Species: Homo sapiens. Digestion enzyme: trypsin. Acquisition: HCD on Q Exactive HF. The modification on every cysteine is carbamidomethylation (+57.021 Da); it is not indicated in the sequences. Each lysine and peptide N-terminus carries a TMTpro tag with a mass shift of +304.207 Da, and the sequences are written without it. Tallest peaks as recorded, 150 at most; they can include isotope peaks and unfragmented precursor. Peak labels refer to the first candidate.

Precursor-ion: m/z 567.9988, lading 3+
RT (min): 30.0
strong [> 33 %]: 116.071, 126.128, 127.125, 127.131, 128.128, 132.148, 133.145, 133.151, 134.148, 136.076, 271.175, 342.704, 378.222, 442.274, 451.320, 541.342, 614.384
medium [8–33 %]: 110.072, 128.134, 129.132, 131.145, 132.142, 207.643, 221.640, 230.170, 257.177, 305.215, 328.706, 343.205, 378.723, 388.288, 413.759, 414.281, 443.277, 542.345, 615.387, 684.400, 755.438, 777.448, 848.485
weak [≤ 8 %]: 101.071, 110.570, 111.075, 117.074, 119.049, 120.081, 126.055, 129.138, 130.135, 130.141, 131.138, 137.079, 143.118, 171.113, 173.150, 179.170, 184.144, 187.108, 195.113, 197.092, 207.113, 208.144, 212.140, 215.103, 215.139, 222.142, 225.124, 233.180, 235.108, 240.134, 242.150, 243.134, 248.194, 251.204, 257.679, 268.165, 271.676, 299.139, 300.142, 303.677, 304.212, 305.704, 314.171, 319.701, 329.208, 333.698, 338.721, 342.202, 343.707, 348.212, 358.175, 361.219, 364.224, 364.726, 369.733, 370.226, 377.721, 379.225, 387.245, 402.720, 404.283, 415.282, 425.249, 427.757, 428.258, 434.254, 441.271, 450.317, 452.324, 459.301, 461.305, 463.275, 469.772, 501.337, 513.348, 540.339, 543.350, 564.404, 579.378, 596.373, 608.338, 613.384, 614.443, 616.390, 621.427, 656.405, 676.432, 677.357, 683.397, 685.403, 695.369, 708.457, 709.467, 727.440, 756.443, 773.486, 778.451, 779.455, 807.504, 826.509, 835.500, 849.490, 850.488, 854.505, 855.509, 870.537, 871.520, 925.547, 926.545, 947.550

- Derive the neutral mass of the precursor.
  The expression (m/z − 1.00728) × 3 evaluates to 1700.975 Da.

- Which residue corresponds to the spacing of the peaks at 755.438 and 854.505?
  Gap 99.067: valine (V), residue mass 99.068.

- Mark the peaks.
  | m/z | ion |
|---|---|
| 451.32 | y1 |
| 614.38 | y2 |
| 777.45 | y3 |
| 848.49 | y4 |
| 947.55 | y5 |
| 442.27 | b1 |
| 221.64 | b1++ |
| 541.34 | b2 |
| 271.18 | b2++ |
| 684.40 | b3 |
| 342.70 | b3++ |
| 755.44 | b4 |
| 378.22 | b4++ |
| 854.51 | b5 |
| 427.76 | b5++ |
| 925.55 | b6 |
| 463.28 | b6++ |
| 596.37 | y2-H2O |
| 333.70 | b3-H2O++ |
| 414.28 | a1 |
| 513.35 | a2 |
| 656.41 | a3 |
| 727.44 | a4 |
| 826.51 | a5 |
| 143.12 | internal AV-CO |
| 171.11 | internal AV |
| 187.11 | internal E(me)A-CO |
| 197.09 | internal E(me)A-H2O |
| 207.11 | internal AY-CO |
| 215.10 | internal E(me)A |
| 215.14 | internal VE(me)-CO |
| 225.12 | internal VE(me)-H2O |
| 235.11 | internal AY |
| 242.15 | internal AVA |
| 243.13 | internal VE(me) |
| 314.17 | internal VE(me)A |
| 110.07 | immonium H |
| 136.08 | immonium Y |
| 305.22 | cleaved tag |
| 126.13 | reporter |
| 127.13 | reporter |
| 127.13 | reporter |
| 128.13 | reporter |
| 128.13 | reporter |
| 129.13 | reporter |
| 129.14 | reporter |
| 130.14 | reporter |
| 130.14 | reporter |
| 131.14 | reporter |
| 131.15 | reporter |
| 132.14 | reporter |
| 132.15 | reporter |
| 133.15 | reporter |
| 133.15 | reporter |
| 134.15 | reporter |
| 111.08 | immonium H isotope |
| 137.08 | immonium Y isotope |
| 222.14 | b1++ isotope |
| 271.68 | b2++ isotope |
| 343.21 | b3++ isotope |
| 343.71 | b3++ 2nd isotope |
| 378.72 | b4++ isotope |
| 379.23 | b4++ 2nd isotope |
| 415.28 | a1 isotope |
| 428.26 | b5++ isotope |
| 443.28 | b1 isotope |
| 452.32 | y1 isotope |
| 542.35 | b2 isotope |
| 543.35 | b2 2nd isotope |
| 615.39 | y2 isotope |
| 616.39 | y2 2nd isotope |
| 685.40 | b3 isotope |
| 756.44 | b4 isotope |
| 778.45 | y3 isotope |
| 779.46 | y3 2nd isotope |
| 849.49 | y4 isotope |
| 850.49 | y4 2nd isotope |
| 855.51 | b5 isotope |
| 926.55 | b6 isotope |

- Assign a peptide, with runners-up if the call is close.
  HVE(me)AVAYYK (confidence 90%)

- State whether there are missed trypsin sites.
  No.

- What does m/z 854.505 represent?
  At m/z 854.505: b5, corresponding to the first 5 residues (HVEAV), charge 1+.